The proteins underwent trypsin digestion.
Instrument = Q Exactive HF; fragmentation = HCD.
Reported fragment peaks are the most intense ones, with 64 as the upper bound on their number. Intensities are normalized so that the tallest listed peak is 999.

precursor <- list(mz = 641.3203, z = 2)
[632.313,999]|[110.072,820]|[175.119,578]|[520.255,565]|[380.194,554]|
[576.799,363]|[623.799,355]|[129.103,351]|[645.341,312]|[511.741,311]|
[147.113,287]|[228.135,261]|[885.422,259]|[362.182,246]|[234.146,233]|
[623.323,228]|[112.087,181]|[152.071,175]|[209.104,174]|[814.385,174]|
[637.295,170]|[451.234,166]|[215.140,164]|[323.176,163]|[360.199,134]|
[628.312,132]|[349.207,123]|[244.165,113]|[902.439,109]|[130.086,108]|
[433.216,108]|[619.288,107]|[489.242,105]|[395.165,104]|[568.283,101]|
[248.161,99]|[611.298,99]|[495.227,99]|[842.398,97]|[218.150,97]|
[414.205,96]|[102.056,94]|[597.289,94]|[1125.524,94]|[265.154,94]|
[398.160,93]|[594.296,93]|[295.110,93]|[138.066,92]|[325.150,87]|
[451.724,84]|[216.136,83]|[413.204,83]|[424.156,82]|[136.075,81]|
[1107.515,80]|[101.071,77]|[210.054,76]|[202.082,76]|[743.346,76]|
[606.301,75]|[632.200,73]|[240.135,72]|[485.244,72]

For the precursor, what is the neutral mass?
Using (m/z − 1.00728) × 2, the mass is 1280.626 Da.

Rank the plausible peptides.
ELHAADERANR (near certain, 99%)

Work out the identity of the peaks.
102.056: a1 | 110.072: imm. H | 112.087: imm. R-NH3 | 175.119: y1 | 209.104: int. HA | 215.140: a2 | 323.176: y5++ | 360.199: y3 | 362.182: b3-H2O | 380.194: b3 | 395.165: int. HAAD | 433.216: b4-H2O | 451.234: b4 | 451.724: y8++ | 511.741: y9-NH3++ | 520.255: y9++ | 568.283: y10-NH3++ | 576.799: y10++ | 619.288: b6-H2O | 628.312: y5-NH3 | 632.313: prec-H2O++ | 637.295: b6 | 645.341: y5 | 743.346: y6-NH3 | 814.385: y7-NH3 | 885.422: y8-NH3 | 902.439: y8 | 1107.515: b10

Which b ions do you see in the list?
b3, b4, b6 and b10.

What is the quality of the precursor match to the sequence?
The expected m/z is 641.3184, making the error +3.0 ppm.

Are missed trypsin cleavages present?
Cleavage was missed after R8, for a total of 1.

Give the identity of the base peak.
Assignment for m/z 632.313: prec-H2O++, i.e. the whole peptide after loss of water.